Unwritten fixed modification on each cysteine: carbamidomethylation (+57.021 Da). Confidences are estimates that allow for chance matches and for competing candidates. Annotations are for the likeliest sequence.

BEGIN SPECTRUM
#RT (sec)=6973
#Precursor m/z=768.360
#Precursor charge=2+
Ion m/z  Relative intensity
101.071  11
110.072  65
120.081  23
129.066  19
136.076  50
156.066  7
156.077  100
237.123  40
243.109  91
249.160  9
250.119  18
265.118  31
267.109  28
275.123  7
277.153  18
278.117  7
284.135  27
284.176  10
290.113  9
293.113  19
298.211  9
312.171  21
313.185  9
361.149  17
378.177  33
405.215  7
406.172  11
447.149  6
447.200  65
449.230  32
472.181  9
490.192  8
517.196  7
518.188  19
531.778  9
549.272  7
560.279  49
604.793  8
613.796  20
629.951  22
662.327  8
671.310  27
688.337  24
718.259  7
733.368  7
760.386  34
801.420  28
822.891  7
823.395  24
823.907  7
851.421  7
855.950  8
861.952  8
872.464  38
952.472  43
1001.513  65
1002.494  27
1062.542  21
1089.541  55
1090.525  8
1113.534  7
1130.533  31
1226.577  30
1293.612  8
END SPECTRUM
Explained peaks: {"y1 +H": 156.077, "y2 +Q": 284.135, "y3 +Y": 447.200, "y4 +L": 560.279, "y5 +Q": 688.337, "y6 +L": 801.420, "y7 +A": 872.464, "y8 +E": 1001.513, "y9 +E": 1130.533, "y10 +Y": 1293.612, "b2 +AG": 129.066, "b3 +N": 243.109, "b4 +Y": 406.172, "y2-NH3": 267.109, "y5-NH3": 671.310, "y9-NH3": 1113.534, "b5-NH3": 518.188, "b7-NH3": 718.259, "a2": 101.071, "a4": 378.177, "int LY-CO": 249.160, "int YE-CO": 265.118, "int LY": 277.153, "int YE": 293.113, "int ALQ": 313.185, "int QLY": 405.215, "immonium H": 110.072, "immonium Y": 136.076}
Assignment: AGNYEEALQLYQH
Estimated confidence: very strong
Other possibilities: n/a
Modifications: none
Calculated mass: 1534.7052 Da
Intensity explained: 60%
Bond coverage: 11 of 12
Protein: Vacuolar protein sorting-associated protein 4B (VPS4B, O75351)
Organism: Homo sapiens

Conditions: The sample analysed here came from Homo sapiens. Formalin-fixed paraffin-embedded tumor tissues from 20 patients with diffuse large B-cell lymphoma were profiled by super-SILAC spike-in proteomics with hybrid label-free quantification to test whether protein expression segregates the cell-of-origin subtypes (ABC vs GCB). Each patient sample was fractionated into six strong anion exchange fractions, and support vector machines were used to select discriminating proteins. Recorded for this sample: material: formalin-fixed paraffin-embedded tumor tissue; clinical group: diffuse large B-cell lymphoma; mixed: patient tumor and super-SILAC cell line standard; extract: tryptic peptides, strong anion exchange fractionation. Fragmentation: HCD.